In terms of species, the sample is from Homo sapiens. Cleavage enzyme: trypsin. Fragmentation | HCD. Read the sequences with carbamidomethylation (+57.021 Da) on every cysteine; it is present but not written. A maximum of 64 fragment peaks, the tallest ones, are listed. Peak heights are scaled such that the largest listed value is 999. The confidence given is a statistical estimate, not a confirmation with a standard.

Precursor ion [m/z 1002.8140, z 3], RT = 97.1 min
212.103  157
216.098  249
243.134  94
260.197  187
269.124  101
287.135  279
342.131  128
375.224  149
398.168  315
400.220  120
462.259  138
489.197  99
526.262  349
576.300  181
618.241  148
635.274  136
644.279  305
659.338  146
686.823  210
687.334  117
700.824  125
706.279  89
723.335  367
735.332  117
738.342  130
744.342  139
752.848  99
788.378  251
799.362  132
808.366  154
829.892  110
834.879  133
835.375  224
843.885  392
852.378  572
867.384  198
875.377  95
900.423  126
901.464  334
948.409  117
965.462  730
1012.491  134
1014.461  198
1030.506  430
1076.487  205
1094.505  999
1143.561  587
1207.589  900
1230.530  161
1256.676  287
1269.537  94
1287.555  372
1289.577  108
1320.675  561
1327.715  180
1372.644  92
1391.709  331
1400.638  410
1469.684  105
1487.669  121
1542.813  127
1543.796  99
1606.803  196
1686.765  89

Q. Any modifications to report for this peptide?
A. The answer is yes: oxidation on M22.

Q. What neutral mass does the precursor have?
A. Evaluating 3 × (m/z − 1.00728) gives 3005.420 Da.

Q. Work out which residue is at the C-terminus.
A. Lysine [K].

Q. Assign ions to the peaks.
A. y2 = 260.197; y3 = 375.224; y4 = 462.259; y5 = 576.300; y6 = 723.335; y7 = 852.378; y8 = 965.462; y9 = 1094.505; y10 = 1207.589; y11 = 1320.675; y12 = 1391.709; y14 = 1606.803; b2 = 212.103; b3 = 269.124; b4 = 398.168; b5 = 526.262; b7 = 738.342; b8 = 867.384; b9 = 1014.461; b11 = 1230.530; b12 = 1287.555; b12++ = 644.279; b13 = 1400.638; b13++ = 700.824; b14 = 1487.669; b14++ = 744.342; b15++ = 808.366; b16 = 1686.765; b16++ = 843.885; b17++ = 900.423; y6-CH4SO = 659.338; y7-CH4SO = 788.378; y8-CH4SO = 901.464; y9-CH4SO = 1030.506; y9-H2O = 1076.487; y11-CH4SO = 1256.676; y12-CH4SO = 1327.715; y14-CH4SO = 1542.813; b12-H2O = 1269.537; b12-H2O++ = 635.274; b14-H2O++ = 735.332; b15-H2O++ = 799.362; b16-H2O++ = 834.879; b16-NH3++ = 835.375; b19-H2O++ = 1012.491; a13 = 1372.644; internal-SQ = 216.098; internal-LE = 243.134; internal-SQA = 287.135; internal-PDE = 342.131; internal-ISQA = 400.220; internal-PDEF = 489.197; internal-PDEFE = 618.241

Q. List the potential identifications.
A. PNGEKPDEFESGISQALLELEM(ox)NSDLK (confidence 0.99)

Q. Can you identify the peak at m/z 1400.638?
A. At m/z 1400.638: b13, corresponding to the first 13 residues (PNGEKPDEFESGI), charge 1+.

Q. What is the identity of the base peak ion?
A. Identity of m/z 1094.505: y9 - the last 9 residues (ELEMNSDLK), charge 1+.